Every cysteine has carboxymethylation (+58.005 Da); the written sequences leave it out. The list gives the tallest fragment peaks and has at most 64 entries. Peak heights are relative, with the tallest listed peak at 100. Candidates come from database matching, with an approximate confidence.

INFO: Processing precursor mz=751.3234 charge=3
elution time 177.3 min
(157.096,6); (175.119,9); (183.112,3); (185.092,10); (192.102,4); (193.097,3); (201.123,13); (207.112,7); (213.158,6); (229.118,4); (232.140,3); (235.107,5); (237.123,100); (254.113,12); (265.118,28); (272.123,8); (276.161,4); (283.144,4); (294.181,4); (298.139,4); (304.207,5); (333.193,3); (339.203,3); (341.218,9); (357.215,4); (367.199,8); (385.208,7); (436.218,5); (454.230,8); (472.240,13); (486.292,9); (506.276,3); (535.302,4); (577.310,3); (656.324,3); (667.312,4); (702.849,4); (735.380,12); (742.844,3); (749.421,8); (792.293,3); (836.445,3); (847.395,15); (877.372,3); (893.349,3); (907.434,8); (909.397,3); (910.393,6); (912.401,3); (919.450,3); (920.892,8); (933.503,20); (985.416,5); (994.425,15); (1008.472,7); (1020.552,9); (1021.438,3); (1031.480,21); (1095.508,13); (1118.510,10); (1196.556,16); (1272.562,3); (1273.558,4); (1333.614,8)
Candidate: TYFSCTSAHTSTGDGTAMVTR
ID confidence: near certain
Precursor mass error: -1.7 ppm
Intensity explained: 49%
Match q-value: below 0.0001
Neutral mass: 2250.948 Da
Ion assignments:
- 175.119: y1
- 506.276: y4
- 577.310: y5
- 735.380: y7
- 907.434: y9
- 1008.472: y10
- 1095.508: y11
- 1196.556: y12
- 1333.614: y13
- 667.312: y13(2+)
- 877.372: y17(2+)
- 920.892: y18(2+)
- 994.425: y19(2+)
- 265.118: b2
- 985.416: y19-H2O(2+)
- 237.123: a2
- 183.112: int(VT-H2O)
- 201.123: int(VT)
- 207.112: int(FS-CO)
- 235.107: int(FS)

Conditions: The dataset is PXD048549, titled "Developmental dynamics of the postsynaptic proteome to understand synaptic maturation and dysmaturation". Species in the dataset: Callithrix jacchus and Mus musculus. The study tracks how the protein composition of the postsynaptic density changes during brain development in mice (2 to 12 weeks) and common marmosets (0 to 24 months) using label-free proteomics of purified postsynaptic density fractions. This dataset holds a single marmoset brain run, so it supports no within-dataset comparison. Recorded for this sample: health: normal; time: adult; extract: postsynaptic density fraction. Proteolysis was carried out with trypsin. Run on Q Exactive HF-X, fragmented with HCD.